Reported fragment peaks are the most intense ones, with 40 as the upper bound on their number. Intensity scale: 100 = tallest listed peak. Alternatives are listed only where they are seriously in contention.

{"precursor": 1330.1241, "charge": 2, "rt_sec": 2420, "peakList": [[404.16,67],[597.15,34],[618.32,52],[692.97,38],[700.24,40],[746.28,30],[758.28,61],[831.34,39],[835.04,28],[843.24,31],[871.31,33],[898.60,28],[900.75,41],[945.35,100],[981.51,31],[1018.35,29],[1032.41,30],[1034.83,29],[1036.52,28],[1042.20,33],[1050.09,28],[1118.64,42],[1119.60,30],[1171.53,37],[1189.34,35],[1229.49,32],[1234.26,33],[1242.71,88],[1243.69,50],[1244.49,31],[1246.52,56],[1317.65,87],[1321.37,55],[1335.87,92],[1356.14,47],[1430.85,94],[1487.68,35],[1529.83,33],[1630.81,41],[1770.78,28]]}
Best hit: YTEADQYGTTVIAGEDAQKDVGEAK
Posterior probability: 90%
Also possible: none in contention
Mods: none
Chemical formula: C113H175N29O45
Mass error: +1.5 ppm
Share of listed intensity explained: 40%
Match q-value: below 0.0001
Peak labels: 945.35 (y(9)), 1430.85 (y(14)), 1317.65 (y(13)), 404.16 (y(4)), 1246.52 (y(12)), 1321.37 (precursor-H2O++), 618.32 (y(6)), 1630.81 (y(16)), 871.31 (b(7)), 1529.83 (y(15)), 1229.49 (b(11)), 746.28 (y(7)), 1770.78 (y(18)-H2O)

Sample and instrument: Proteins were cut into peptides with trypsin. Which instrument and fragmentation? Orbitrap Fusion and HCD. MS2 resolution: low (0.5 m/z tolerance).